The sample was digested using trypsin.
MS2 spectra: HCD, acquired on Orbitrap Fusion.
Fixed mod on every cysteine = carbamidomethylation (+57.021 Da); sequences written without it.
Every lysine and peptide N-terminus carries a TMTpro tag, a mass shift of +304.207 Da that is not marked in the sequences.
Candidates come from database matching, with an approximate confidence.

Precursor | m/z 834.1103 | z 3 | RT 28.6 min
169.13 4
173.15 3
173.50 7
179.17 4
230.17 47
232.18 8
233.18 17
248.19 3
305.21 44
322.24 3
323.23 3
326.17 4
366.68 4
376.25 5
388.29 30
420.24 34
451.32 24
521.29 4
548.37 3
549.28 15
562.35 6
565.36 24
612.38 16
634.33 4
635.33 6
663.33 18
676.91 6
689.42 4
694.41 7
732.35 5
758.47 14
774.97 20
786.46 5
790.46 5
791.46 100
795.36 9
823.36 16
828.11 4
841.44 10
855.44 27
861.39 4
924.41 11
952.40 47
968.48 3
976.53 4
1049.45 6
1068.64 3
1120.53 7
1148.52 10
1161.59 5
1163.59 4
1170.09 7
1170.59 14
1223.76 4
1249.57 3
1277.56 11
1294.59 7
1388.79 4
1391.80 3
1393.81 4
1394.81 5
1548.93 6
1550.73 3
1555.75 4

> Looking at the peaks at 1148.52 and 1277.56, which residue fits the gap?
The gap comes to 129.04. The residue that fits is glutamate (E), residue mass 129.04.

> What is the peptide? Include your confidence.
DENCEPVEKPENK [0.99]

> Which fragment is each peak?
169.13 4 unassigned
173.15 3 unassigned
173.50 7 unassigned
179.17 4 unassigned
230.17 47 unassigned
232.18 8 unassigned
233.18 17 unassigned
248.19 3 unassigned
305.21 44 intact tag
322.24 3 unassigned
323.23 3 unassigned
326.17 4 internal EPV
366.68 4 unassigned
376.25 5 unassigned
388.29 30 unassigned
420.24 34 b1
451.32 24 y1
521.29 4 a2
548.37 3 unassigned
549.28 15 b2
562.35 6 internal EK
565.36 24 y2
612.38 16 y5 2+
634.33 4 unassigned
635.33 6 a3
663.33 18 b3
676.91 6 y6 2+
689.42 4 unassigned
694.41 7 y3
732.35 5 unassigned
758.47 14 internal PVEK
774.97 20 y8 2+
786.46 5 unassigned
790.46 5 unassigned
791.46 100 y4
795.36 9 a4
823.36 16 b4
828.11 4 p-H2O 3+
841.44 10 unassigned
855.44 27 b9 2+
861.39 4 unassigned
924.41 11 a5
952.40 47 b5
968.48 3 b11 2+
976.53 4 unassigned
1049.45 6 b6
1068.64 3 unassigned
1120.53 7 a7
1148.52 10 b7
1161.59 5 unassigned
1163.59 4 unassigned
1170.09 7 unassigned
1170.59 14 unassigned
1223.76 4 y5
1249.57 3 a8
1277.56 11 b8
1294.59 7 unassigned
1388.79 4 unassigned
1391.80 3 unassigned
1393.81 4 unassigned
1394.81 5 unassigned
1548.93 6 y8
1550.73 3 unassigned
1555.75 4 unassigned